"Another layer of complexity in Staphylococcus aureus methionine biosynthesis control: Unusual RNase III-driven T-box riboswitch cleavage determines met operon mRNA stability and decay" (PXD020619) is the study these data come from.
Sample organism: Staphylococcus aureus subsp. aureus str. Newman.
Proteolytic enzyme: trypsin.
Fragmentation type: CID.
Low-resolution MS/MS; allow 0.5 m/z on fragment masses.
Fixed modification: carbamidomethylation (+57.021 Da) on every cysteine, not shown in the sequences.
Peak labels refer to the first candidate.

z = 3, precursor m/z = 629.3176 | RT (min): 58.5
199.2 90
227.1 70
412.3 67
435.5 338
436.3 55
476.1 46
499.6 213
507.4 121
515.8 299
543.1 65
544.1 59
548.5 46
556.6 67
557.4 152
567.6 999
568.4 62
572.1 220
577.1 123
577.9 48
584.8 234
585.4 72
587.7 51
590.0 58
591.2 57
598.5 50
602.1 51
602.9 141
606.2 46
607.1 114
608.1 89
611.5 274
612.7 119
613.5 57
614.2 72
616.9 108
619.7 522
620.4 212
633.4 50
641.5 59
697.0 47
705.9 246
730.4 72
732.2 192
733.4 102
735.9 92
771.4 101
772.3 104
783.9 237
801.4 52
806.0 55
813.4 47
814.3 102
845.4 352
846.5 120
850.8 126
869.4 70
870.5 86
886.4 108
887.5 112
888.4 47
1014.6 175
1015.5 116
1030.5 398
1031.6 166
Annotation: 633.4 = y(5), 869.4 = y(7), 614.2 = y(10)++, 735.9 = y(12)++, 813.4 = y(14)++, 577.1 = b(10)++, 435.5 = y(7)++ or b(8)-H2O++, 499.6 = y(8)++ or b(9)-H2O++, 732.2 = y(6) or b(13)-H2O++
Peptide matches:
#1 MQGVEIDDKHVEVMVR as its M+1 isotope [medium, 70%]
#2 GDM(+15.99)GVEIPPEKVPM(+15.99)VQK [very low, 15%]
Neutral mass: 1884.931 Da (M+1 peak)